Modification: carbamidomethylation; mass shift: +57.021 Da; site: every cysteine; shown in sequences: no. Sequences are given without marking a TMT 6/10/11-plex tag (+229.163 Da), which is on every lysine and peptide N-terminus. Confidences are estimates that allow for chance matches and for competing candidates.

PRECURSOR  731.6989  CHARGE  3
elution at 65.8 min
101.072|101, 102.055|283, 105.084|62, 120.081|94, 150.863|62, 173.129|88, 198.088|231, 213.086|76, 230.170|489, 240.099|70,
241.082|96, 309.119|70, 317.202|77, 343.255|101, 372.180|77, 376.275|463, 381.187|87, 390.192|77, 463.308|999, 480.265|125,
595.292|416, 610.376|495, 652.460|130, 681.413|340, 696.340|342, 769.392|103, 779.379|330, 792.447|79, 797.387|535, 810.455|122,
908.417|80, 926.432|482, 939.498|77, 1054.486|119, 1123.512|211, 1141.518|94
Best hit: SYDTTEQSLEEAFSK
Probability: 99%
Mods: only the fixed ones | Bonds covered: 14 of 14 | Protein's organism: Danio rerio | Observed mass: 2192.075 Da | Stretches of unproven order: none
Fragment assignments:
376.275 y1+
463.308 y2+
610.376 y3+
681.413 y4+
810.455 y5+
939.498 y6+
317.202 b1+
480.265 b2+
595.292 b3+
696.340 b4+
797.387 b5+
926.432 b6+
1054.486 b7+
1141.518 b8+
792.447 y5-H2O+
779.379 b5-H2O+
908.417 b6-H2O+
1123.512 b8-H2O+
769.392 a5+
101.072 Q immonium
102.055 E immonium
120.081 F immonium
230.170 intact tag

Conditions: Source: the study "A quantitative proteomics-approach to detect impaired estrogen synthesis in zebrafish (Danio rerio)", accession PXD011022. Origin (species): Danio rerio. Experimental condition: material: testis; time: 21 days exposure. Proteolytic enzyme: trypsin. The experiment used Q Exactive as its mass spectrometer.